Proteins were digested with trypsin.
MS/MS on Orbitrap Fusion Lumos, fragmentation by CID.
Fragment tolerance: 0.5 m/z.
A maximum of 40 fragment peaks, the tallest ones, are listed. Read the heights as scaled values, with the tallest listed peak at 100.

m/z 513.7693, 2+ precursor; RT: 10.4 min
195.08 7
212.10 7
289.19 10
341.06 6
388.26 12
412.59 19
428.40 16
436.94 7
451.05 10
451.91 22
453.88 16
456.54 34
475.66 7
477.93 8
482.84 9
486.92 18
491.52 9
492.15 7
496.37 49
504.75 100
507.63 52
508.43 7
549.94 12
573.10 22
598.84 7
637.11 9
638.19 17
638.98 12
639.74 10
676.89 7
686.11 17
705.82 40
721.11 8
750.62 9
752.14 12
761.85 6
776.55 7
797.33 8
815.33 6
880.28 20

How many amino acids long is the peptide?
It contains 9 residues.

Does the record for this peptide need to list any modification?
No modifications to list.

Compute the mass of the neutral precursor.
1025.524 Da, which is the difference m/z − 1.00728 multiplied by 2.

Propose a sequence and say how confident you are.
1. NPEINAVNR (confidence 0.99)

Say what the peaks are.
b2-NH3 195.08; b2 212.10; y2 289.19; b3 341.06; y3 388.26; b4-NH3 436.94; b4 453.88; y8(2+) 456.54; p-H2O(2+) 504.75; b5-H2O 549.94; y5 573.10; y6 686.11; b7-NH3 721.11; y7-H2O 797.33; y7 815.33

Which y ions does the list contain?
y2, y3, y5, y6, y7 and y8.

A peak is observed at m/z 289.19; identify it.
The signal at m/z 289.19 is annotated y2: the last 2 residues (NR), charge 1+.

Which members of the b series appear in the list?
b2, b3 and b4.

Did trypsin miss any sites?
Count: 0.